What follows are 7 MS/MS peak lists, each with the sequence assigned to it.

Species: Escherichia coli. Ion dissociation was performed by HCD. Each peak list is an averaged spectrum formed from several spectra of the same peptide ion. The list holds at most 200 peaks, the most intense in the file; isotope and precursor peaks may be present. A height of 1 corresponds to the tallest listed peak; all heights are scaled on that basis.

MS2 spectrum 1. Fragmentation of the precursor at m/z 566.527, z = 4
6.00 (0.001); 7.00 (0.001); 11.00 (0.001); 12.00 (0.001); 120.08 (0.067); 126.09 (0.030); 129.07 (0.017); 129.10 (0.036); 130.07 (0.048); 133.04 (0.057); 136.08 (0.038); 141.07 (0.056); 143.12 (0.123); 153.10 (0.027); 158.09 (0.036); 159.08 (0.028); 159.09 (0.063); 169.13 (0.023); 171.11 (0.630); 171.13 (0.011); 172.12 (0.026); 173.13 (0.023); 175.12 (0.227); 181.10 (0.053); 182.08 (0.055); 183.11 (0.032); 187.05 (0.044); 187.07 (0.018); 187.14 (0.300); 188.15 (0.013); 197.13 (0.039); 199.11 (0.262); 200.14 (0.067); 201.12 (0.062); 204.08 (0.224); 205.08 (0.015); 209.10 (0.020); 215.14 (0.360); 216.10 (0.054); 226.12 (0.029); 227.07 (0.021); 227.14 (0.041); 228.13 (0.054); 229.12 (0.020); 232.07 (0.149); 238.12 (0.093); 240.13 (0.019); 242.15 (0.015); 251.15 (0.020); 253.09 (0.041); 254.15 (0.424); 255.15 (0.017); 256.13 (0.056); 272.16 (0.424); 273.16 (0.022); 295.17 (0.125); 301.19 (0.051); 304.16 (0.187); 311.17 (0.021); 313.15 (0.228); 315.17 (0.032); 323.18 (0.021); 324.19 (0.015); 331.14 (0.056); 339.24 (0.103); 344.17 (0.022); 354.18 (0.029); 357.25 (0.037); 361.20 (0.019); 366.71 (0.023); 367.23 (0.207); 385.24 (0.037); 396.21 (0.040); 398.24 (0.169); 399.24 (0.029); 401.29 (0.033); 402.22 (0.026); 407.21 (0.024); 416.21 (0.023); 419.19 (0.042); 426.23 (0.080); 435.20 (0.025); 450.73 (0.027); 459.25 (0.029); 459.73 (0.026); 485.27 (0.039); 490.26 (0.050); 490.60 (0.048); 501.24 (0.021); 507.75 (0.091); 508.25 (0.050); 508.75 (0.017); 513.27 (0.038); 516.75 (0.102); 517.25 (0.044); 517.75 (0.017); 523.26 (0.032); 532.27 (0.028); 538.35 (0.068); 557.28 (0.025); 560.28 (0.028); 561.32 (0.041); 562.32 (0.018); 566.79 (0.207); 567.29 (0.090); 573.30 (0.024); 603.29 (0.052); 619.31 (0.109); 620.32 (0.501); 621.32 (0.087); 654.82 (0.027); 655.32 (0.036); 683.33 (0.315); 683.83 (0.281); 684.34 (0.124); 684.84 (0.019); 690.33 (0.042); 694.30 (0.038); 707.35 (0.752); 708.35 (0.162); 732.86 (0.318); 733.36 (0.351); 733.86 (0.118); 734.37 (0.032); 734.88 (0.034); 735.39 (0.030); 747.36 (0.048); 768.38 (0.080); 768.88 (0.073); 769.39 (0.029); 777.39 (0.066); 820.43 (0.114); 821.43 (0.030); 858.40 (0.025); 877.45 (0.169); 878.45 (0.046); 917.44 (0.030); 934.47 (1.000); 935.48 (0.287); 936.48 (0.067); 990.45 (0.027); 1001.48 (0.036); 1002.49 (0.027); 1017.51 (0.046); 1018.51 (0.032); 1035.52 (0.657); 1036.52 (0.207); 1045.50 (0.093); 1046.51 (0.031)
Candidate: HALHVSWSNLQDQQSIDER (90%)
Residues the ladder does not order: H1-A2, L3-H4, V5-S6, D12-Q13
Peaks accounted for:
175.12 y(1) +R
304.16 y(2) +E
419.19 y(3) +D
532.27 y(4) +I
619.31 y(5) +S
747.36 y(6) +Q
990.45 y(8) +DQ
209.10 b(2) +HA
459.25 b(4) +LH
323.18 b(6)^2+ +VS
416.21 b(7)^2+ +W
459.73 b(8)^2+ +S
516.75 b(9)^2+ +N
573.30 b(10)^2+ +L
158.09 y(1)-NH3
858.40 y(7)-NH3
407.21 b(7)-H2O^2+
450.73 b(8)-H2O^2+
507.75 b(9)-H2O^2+
159.09 imm W
508.25 b(9)-H2O^2+ isotope
508.75 b(9)-H2O^2+ 2nd isotope
517.25 b(9)^2+ isotope
517.75 b(9)^2+ 2nd isotope

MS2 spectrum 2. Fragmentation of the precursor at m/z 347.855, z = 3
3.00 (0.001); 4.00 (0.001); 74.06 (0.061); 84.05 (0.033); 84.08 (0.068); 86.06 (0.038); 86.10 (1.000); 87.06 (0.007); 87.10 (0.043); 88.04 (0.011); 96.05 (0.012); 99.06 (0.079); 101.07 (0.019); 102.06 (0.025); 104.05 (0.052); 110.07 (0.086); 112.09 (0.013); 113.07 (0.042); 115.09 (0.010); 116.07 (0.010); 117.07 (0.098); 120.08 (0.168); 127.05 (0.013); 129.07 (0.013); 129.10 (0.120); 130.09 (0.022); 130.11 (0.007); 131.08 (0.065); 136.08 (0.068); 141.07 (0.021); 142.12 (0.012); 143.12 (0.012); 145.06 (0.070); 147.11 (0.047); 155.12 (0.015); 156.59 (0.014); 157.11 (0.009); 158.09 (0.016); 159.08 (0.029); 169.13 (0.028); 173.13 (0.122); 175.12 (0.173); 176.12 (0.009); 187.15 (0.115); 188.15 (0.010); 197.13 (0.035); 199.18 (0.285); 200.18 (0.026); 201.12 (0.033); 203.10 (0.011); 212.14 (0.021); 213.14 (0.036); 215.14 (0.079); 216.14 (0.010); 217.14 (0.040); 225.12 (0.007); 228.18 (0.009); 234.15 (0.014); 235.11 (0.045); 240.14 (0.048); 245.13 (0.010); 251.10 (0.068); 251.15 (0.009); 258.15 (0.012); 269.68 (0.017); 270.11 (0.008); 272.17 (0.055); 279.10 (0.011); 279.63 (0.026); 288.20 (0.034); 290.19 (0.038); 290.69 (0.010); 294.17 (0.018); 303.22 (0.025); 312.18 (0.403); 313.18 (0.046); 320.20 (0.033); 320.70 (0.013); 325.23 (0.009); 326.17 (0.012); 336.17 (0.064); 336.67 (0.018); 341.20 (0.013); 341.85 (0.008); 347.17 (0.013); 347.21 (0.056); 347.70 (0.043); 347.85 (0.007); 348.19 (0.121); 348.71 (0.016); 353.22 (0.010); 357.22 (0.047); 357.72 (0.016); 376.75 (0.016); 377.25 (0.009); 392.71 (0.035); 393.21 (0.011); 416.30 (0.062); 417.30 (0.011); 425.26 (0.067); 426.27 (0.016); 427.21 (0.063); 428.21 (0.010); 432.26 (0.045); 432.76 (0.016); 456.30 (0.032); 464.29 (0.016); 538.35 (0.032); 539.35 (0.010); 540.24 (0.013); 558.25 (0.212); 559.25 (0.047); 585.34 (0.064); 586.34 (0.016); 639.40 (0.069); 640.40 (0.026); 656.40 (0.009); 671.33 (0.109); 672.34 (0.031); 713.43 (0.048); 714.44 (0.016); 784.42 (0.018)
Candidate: GSLLIMDHR (99%)
Residues the ladder does not order: G1-S2
Peaks accounted for:
175.12 y(1) +R
312.18 y(2) +H
156.59 y(2)^2+
427.21 y(3) +D
558.25 y(4) +M
279.63 y(4)^2+
671.33 y(5) +I
336.17 y(5)^2+
784.42 y(6) +L
392.71 y(6)^2+
145.06 b(2) +GS
258.15 b(3) +L
157.11 y(1)-H2O
158.09 y(1)-NH3
294.17 y(2)-H2O
540.24 y(4)-H2O
127.05 b(2)-H2O
240.14 b(3)-H2O
353.22 b(4)-H2O
117.07 a(2)
341.85 prec-H2O^3+
173.13 internal-SL-CO
201.12 internal-SL
217.14 internal-IM-CO
245.13 internal-IM
86.10 imm L/I
88.04 imm D
104.05 imm M
110.07 imm H
112.09 imm R-NH3
87.10 imm L/I isotope
176.12 y(1) isotope
313.18 y(2) isotope
336.67 y(5)^2+ isotope
393.21 y(6)^2+ isotope
428.21 y(3) isotope
559.25 y(4) isotope
672.34 y(5) isotope

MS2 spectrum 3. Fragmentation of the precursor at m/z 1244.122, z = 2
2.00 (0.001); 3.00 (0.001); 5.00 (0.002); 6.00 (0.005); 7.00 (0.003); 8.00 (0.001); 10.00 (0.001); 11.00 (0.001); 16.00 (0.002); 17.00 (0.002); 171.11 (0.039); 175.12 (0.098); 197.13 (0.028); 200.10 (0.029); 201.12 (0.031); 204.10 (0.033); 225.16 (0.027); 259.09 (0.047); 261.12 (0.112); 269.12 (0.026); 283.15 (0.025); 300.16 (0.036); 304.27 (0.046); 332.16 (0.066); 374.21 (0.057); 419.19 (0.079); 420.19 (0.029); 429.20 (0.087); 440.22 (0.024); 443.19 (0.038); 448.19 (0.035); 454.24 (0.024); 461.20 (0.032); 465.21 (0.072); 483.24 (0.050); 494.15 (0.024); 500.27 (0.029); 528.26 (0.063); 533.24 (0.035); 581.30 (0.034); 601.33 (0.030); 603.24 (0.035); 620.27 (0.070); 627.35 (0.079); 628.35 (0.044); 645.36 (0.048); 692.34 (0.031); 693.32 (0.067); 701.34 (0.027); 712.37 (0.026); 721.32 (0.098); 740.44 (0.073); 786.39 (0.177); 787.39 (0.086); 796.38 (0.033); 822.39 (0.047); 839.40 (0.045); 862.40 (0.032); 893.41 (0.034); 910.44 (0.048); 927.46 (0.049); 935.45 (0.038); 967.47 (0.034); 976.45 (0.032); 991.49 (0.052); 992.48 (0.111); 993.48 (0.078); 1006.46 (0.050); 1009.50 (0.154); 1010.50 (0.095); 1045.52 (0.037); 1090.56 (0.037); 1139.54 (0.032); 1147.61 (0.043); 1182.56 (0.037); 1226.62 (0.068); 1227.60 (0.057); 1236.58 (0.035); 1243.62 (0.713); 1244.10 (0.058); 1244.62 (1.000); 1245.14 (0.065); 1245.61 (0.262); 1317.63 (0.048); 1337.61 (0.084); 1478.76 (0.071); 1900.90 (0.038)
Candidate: GIEEVGPNNVPYIVATITSNSAGGQ (99%)
Residues the ladder does not order: G1-I2, G6-N8, P11-A15, T16-I17, G24-Q25
Peaks accounted for:
204.10 y(2) +GQ
261.12 y(3) +G
332.16 y(4) +A
419.19 y(5) +S
533.24 y(6) +N
620.27 y(7) +S
721.32 y(8) +T
935.45 y(10) +TI
1478.76 y(15)
171.11 b(2) +GI
300.16 b(3) +E
429.20 b(4) +E
528.26 b(5) +V
796.38 b(8) +GPN
910.44 b(9) +N
1009.50 b(10) +V
603.24 y(7)-NH3
893.41 b(9)-NH3
991.49 b(10)-H2O
992.48 b(10)-NH3
500.27 a(5)
374.21 internal-PYI
645.36 internal-PYIVAT
420.19 y(5) isotope
993.48 b(10)-NH3 isotope
1010.50 b(10) isotope

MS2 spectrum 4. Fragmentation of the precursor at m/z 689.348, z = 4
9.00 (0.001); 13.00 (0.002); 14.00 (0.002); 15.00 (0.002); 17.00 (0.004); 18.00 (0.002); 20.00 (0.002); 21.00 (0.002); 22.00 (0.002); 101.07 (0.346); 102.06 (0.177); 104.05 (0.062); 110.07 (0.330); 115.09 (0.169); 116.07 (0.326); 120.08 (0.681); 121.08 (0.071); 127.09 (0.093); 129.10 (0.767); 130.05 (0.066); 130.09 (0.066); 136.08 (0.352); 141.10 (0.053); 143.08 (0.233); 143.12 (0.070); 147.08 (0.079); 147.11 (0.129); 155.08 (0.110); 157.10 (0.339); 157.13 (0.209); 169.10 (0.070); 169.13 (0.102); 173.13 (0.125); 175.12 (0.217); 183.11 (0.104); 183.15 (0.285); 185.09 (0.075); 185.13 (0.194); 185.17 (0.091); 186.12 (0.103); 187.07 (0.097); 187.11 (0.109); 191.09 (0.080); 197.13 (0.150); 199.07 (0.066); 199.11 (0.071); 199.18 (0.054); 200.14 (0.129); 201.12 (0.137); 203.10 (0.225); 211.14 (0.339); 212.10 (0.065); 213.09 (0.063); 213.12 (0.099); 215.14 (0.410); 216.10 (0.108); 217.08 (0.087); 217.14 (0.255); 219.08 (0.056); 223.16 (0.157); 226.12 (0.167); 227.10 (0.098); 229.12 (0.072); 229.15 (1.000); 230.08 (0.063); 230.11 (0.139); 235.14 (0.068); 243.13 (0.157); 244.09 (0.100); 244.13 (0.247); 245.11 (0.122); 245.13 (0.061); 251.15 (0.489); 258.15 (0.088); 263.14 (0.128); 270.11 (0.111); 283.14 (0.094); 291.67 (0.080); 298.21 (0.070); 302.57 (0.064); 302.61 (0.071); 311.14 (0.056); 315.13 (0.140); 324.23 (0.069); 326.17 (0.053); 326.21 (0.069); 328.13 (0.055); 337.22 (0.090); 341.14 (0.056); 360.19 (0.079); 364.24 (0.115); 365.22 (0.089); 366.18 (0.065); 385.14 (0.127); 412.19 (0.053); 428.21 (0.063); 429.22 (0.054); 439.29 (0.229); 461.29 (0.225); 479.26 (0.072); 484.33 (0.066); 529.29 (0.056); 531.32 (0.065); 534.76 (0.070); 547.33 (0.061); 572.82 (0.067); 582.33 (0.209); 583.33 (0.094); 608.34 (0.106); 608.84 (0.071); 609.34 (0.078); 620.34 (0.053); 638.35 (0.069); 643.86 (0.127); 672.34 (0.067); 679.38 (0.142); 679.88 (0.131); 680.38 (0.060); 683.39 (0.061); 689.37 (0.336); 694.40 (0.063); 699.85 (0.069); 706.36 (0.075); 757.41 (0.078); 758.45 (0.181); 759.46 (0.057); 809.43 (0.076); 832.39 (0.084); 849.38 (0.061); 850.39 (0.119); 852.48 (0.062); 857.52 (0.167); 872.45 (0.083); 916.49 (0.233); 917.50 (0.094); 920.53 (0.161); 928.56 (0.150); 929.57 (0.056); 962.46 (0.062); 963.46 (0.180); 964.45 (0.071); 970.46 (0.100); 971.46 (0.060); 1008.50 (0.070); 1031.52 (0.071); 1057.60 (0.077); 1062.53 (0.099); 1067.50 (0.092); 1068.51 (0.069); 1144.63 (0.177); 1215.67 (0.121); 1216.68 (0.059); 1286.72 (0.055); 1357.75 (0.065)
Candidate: GVTPVHFDSAN(deam)DGVAAASEAVNLLRDK (99%)
Residues the ladder does not order: G1-V2, P4-A10, N11-D12, G13-V14, N22-L23, L24-D26
Peaks accounted for:
147.11 y(1) +K
531.32 y(4) +LRD
758.45 y(6) +NL
857.52 y(7) +V
928.56 y(8) +A
1057.60 y(9) +E
1144.63 y(10) +S
572.82 y(10)^2+
1215.67 y(11) +A
608.34 y(11)^2+
1286.72 y(12) +A
643.86 y(12)^2+
1357.75 y(13) +A
679.38 y(13)^2+
757.41 y(15)^2+ +GV
872.45 y(17)^2+ +N(deam)D
157.10 b(2) +GV
258.15 b(3) +T
130.09 y(1)-NH3
244.13 y(2)-H2O
245.11 y(2)-NH3
129.10 a(2)
212.10 internal-AAS-H2O
230.11 internal-AAS
102.06 imm E
110.07 imm H
120.08 imm F
121.08 imm F isotope
245.13 y(2)-H2O isotope
608.84 y(11)^2+ isotope
609.34 y(11)^2+ 2nd isotope
679.88 y(13)^2+ isotope
680.38 y(13)^2+ 2nd isotope
759.46 y(6) isotope
929.57 y(8) isotope
1216.68 y(11) isotope

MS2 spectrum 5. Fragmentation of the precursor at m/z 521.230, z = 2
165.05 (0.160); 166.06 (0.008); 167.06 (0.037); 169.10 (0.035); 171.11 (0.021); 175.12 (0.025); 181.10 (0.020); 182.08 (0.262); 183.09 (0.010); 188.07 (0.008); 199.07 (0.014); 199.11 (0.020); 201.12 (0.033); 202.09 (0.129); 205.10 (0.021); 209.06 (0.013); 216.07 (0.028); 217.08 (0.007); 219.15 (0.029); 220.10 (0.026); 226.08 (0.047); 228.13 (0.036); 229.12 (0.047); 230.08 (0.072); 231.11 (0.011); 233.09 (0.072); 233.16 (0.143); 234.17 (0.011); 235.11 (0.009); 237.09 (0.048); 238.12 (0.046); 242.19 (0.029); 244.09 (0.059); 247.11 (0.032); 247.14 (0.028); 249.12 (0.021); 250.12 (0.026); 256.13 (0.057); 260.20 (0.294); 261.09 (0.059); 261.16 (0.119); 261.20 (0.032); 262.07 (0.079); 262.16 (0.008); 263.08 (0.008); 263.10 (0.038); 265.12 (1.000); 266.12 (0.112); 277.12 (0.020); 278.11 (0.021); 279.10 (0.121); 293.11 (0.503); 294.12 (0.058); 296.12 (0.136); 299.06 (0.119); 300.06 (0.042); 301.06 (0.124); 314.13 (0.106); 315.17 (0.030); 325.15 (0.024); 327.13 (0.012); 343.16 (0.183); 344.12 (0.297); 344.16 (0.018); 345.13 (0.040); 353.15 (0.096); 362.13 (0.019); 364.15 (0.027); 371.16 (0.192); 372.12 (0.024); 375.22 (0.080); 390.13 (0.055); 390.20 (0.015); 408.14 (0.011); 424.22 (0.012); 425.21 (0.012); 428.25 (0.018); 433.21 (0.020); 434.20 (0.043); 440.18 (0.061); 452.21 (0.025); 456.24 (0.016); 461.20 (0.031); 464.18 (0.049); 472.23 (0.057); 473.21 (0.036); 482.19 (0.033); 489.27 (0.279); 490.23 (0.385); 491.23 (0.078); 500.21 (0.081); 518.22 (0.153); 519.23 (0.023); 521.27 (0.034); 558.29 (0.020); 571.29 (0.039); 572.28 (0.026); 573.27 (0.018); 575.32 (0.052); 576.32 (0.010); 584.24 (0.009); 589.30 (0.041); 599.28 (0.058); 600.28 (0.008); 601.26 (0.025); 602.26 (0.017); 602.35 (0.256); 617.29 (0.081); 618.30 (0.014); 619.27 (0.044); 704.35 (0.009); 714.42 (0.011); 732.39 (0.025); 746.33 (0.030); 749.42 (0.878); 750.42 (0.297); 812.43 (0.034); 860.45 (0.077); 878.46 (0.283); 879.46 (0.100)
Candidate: GPTDFVENY (99%)
Residues the ladder does not order: G1-T3
Peaks accounted for:
182.08 y(1) +Y
296.12 y(2) +N
256.13 b(3) +GPT
371.16 b(4) +D
518.22 b(5) +F
617.29 b(6) +V
746.33 b(7) +E
278.11 y(2)-H2O
279.10 y(2)-NH3
408.14 y(3)-NH3
238.12 b(3)-H2O
353.15 b(4)-H2O
500.21 b(5)-H2O
599.28 b(6)-H2O
228.13 a(3)
343.16 a(4)
490.23 a(5)
589.30 a(6)
183.09 y(1) isotope
344.16 a(4) isotope
491.23 a(5) isotope
519.23 b(5) isotope
600.28 b(6)-H2O isotope
618.30 b(6) isotope

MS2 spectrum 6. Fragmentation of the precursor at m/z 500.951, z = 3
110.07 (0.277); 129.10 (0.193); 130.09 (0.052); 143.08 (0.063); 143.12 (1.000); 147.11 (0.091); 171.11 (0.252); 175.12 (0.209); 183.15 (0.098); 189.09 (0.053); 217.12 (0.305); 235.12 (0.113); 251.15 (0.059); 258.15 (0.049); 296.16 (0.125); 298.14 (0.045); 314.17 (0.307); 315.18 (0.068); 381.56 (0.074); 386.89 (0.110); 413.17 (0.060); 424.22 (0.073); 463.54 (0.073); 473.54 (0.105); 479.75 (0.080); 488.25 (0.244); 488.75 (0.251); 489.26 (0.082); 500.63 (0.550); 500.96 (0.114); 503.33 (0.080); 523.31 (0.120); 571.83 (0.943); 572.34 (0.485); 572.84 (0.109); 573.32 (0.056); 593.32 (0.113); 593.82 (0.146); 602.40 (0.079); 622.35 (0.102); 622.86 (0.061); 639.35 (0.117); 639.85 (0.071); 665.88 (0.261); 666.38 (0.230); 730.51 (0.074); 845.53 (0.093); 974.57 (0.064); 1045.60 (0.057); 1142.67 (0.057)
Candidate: GISTPAEDKVTVKR (99%)
Residues the ladder does not order: G1-I2, T11-K13
Peaks accounted for:
175.12 y(1) +R
503.33 y(4) +TVK
602.40 y(5) +V
730.51 y(6) +K
845.53 y(7) +D
974.57 y(8) +E
1045.60 y(9) +A
523.31 y(9)^2+
1142.67 y(10) +P
571.83 y(10)^2+
622.35 y(11)^2+ +T
665.88 y(12)^2+ +S
171.11 b(2) +GI
258.15 b(3) +S
143.12 a(2)
500.96 prec^3+
189.09 internal-ST
298.14 internal-PAE
413.17 internal-PAED
572.34 y(10)^2+ isotope
572.84 y(10)^2+ 2nd isotope
622.86 y(11)^2+ isotope
666.38 y(12)^2+ isotope

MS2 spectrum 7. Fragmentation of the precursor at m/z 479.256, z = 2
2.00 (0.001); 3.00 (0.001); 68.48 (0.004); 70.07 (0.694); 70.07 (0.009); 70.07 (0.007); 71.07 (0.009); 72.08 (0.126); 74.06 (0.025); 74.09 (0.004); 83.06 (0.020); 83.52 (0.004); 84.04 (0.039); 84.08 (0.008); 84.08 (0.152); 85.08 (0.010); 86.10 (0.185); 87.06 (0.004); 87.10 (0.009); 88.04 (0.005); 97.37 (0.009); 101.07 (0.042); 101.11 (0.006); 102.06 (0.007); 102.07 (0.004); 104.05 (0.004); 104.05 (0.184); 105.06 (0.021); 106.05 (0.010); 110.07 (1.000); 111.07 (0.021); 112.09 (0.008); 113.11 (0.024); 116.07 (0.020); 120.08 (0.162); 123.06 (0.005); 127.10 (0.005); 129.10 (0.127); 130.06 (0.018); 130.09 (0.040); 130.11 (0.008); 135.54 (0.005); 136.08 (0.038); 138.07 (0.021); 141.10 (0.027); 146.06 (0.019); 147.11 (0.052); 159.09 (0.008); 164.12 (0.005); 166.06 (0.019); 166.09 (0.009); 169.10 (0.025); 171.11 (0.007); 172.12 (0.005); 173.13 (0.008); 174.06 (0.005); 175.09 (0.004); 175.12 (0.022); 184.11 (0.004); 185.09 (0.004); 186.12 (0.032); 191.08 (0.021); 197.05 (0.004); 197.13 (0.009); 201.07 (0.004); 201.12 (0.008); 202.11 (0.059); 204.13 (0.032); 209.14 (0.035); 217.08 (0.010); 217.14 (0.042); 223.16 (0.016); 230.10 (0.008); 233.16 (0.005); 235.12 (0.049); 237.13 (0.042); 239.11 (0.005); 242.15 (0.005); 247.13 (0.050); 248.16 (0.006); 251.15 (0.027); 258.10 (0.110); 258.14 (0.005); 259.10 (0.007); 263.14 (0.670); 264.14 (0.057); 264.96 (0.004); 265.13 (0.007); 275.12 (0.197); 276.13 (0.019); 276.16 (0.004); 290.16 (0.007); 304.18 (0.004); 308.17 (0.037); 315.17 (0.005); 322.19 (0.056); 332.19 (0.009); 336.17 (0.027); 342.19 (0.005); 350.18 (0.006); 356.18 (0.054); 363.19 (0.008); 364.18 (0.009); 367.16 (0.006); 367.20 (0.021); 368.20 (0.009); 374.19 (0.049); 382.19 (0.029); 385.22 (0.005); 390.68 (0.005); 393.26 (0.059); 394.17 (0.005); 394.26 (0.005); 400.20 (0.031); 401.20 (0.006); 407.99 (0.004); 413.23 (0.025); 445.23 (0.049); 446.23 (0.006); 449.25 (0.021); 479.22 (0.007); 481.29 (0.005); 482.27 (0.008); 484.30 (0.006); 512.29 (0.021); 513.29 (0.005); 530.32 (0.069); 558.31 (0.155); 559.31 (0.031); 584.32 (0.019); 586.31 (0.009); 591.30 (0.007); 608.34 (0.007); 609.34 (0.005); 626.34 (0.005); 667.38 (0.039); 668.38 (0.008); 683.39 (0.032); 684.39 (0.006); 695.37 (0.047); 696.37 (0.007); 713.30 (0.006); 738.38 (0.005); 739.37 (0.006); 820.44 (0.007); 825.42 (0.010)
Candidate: HHVAIHPF (98%)
Residues the ladder does not order: none
Peaks accounted for:
166.09 y(1) +F
263.14 y(2) +P
400.20 y(3) +H
584.32 y(5) +AI
683.39 y(6) +V
820.44 y(7) +H
275.12 b(2) +HH
374.19 b(3) +V
445.23 b(4) +A
558.31 b(5) +I
695.37 b(6) +H
382.19 y(3)-H2O
356.18 b(3)-H2O
247.13 a(2)
530.32 a(5)
667.38 a(6)
171.11 internal-VA
209.14 internal-HV-CO
223.16 internal-IH-CO
235.12 internal-HP
237.13 internal-HV
251.15 internal-IH
308.17 internal-HVA
322.19 internal-AIH
70.07 imm P
72.08 imm V
86.10 imm L/I
110.07 imm H
120.08 imm F
71.07 imm P isotope
87.10 imm L/I isotope
111.07 imm H isotope
264.14 y(2) isotope
276.13 b(2) isotope
401.20 y(3) isotope
446.23 b(4) isotope
559.31 b(5) isotope
668.38 a(6) isotope
684.39 y(6) isotope
696.37 b(6) isotope